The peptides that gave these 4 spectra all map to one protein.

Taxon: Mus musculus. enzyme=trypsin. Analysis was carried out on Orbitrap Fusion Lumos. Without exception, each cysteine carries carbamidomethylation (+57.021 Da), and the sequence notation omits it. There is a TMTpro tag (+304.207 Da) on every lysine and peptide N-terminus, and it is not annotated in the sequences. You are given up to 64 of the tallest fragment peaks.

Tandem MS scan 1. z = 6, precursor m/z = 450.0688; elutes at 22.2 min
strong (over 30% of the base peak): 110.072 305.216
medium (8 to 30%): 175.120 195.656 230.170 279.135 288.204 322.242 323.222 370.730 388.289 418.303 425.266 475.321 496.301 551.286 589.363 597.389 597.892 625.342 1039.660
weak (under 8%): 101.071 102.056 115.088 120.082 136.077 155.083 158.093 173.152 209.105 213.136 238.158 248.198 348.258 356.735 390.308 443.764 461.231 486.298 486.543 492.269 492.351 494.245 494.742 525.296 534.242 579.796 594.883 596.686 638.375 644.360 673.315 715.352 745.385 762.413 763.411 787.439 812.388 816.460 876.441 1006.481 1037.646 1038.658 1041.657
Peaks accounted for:
- immonium Q, 101.07
- immonium E, 102.06
- immonium H, 110.07
- internal GP, 155.08
- y1-NH3+, 158.09
- y1+, 175.12
- internal AH, 209.11
- y3++, 213.14
- y2+, 288.20
- intact tag, 305.22
- a1+, 390.31
- b1+, 418.30
- y3+, 425.27
- b2+, 475.32
- y8-NH3++, 494.25
- y8-NH3++ iso1, 494.74
- y4+, 496.30
- y9++, 551.29
- y10++, 579.80
- b3+, 589.36
- y5+, 625.34
- y6-NH3+, 745.39
- y6+, 762.41
- y7+, 876.44
Match: IGNPLDRDTNHGPQNHEAHLR [99%]

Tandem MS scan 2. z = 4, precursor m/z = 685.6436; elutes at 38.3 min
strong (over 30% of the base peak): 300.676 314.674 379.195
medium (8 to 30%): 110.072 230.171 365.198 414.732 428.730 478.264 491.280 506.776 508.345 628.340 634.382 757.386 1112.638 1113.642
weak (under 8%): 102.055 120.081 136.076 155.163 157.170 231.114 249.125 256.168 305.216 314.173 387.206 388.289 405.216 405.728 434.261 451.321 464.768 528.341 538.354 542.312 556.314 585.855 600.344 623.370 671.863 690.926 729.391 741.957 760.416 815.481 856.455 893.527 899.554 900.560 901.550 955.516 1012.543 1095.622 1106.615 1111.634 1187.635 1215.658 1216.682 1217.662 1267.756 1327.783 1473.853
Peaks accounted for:
- immonium E, 102.06
- immonium H, 110.07
- immonium F, 120.08
- internal FT-H2O, 231.11
- internal FT, 249.13
- internal VVG, 256.17
- intact tag, 305.22
- b3++, 314.67
- b4++, 379.20
- internal GVFT, 405.22
- b5++, 428.73
- b1+, 434.26
- y1+, 451.32
- b6++, 478.26
- b2+, 491.28
- b7++, 506.78
- y2+, 508.35
- y4++, 528.34
- b8++, 556.31
- y5++, 585.86
- a3+, 600.34
- y3+, 623.37
- b3+, 628.34
- y6++, 634.38
- y7++, 690.93
- a4+, 729.39
- b4+, 757.39
- internal PDKD, 760.42
- b5+, 856.46
- b6+, 955.52
- b7+, 1012.54
- y6+, 1267.76
Match: EGHEVVGVFTIPDKDGK [99%]

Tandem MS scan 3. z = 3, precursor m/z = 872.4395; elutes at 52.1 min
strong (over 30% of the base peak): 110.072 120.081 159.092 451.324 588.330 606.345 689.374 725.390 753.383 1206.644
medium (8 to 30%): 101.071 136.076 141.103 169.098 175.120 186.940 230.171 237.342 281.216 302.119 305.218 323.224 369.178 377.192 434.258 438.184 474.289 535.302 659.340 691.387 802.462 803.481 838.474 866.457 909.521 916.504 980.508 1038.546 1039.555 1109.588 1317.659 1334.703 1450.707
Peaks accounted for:
- immonium Q, 101.07
- immonium H, 110.07
- internal PA-CO, 141.10
- immonium W, 159.09
- internal PA, 169.10
- y1+, 175.12
- intact tag, 305.22
- internal PAEA, 369.18
- b1+, 434.26
- y3+, 474.29
- b2+, 535.30
- y4+, 588.33
- b3+, 606.35
- y11-NH3++, 659.34
- y5+, 725.39
- b4+, 753.38
- b5-CH4SO+, 802.46
- y6+, 838.47
- b5+, 866.46
- y7+, 909.52
- b6+, 980.51
- y8+, 1038.55
- y9+, 1109.59
- y10+, 1206.64
- y11-NH3+, 1317.66
- y11+, 1334.70
Match: ETAM(ox)INWDQPAEAIHNWIR [99%]

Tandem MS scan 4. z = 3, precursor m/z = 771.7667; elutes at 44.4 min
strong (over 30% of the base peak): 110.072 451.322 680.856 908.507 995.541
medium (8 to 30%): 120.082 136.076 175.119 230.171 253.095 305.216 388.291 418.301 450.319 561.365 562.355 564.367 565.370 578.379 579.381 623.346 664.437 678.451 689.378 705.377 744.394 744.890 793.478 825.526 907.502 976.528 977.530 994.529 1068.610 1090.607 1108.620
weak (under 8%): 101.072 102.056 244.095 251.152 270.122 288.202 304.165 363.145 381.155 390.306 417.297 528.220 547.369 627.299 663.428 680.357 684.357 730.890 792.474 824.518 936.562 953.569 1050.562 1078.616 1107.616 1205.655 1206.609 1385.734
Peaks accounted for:
- immonium Q, 101.07
- immonium E, 102.06
- immonium H, 110.07
- immonium F, 120.08
- internal DQ, 244.10
- internal IH, 251.15
- internal HD, 253.10
- intact tag, 305.22
- internal HDQ, 381.16
- a1+, 390.31
- b1+, 418.30
- y1+, 451.32
- internal HDQF, 528.22
- y2-NH3+, 562.36
- b2+, 565.37
- y2+, 579.38
- b8++, 623.35
- b3+, 664.44
- y3+, 678.45
- b9++, 680.86
- b10++, 744.89
- b4+, 793.48
- y4+, 825.53
- b5+, 908.51
- y5-NH3+, 936.56
- y5+, 953.57
- b6-H2O+, 977.53
- b6+, 995.54
- y6+, 1068.61
- b7-H2O+, 1090.61
- b7+, 1108.62
- y7+, 1205.66
Match: LFVEDSIHDQFVQK [99%]

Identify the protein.
Cytosolic 10-formyltetrahydrofolate dehydrogenase (Aldh1l1, Q8R0Y6).

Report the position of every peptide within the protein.
EGHEVVGVFTIPDKDGK (22-38), ETAMINWDQPAEAIHNWIR (207-225), LFVEDSIHDQFVQK (713-726), IGNPLDRDTNHGPQNHEAHLR (736-756).

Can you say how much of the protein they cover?
Sequence coverage: 71/902 residues, 8%.